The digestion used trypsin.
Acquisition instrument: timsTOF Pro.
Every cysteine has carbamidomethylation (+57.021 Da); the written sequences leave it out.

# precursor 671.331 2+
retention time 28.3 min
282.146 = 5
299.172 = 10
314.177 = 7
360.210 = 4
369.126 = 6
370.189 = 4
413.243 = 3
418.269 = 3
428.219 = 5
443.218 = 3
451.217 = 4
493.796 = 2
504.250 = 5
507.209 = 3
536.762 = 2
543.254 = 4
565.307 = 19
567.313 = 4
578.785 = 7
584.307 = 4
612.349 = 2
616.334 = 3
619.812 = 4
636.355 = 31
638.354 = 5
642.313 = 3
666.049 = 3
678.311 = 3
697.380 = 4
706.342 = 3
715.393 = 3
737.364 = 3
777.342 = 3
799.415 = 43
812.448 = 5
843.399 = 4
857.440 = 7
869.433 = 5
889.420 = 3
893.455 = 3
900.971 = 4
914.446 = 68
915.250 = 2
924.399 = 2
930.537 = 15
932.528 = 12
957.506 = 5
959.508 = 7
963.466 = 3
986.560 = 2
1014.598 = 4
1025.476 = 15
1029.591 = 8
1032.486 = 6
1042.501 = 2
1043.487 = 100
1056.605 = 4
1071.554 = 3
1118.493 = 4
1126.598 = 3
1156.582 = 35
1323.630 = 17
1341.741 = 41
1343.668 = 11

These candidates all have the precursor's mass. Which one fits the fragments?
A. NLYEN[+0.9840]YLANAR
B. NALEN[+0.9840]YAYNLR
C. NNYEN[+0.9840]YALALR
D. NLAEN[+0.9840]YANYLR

Result: B, NALEN[+0.9840]YAYNLR. A count of matched b and y ions gives 0 for A, 10 for B, 0 for C and 8 for D.

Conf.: 0.99
Assigned peaks: 282.146 (b3-NH3); 299.172 (b3); 428.219 (b4); 543.254 (b5); 565.307 (y4); 578.785 (y9^2); 636.355 (y5); 777.342 (b7); 799.415 (y6); 914.446 (y7); 1025.476 (y8-H2O); 1043.487 (y8); 1156.582 (y9)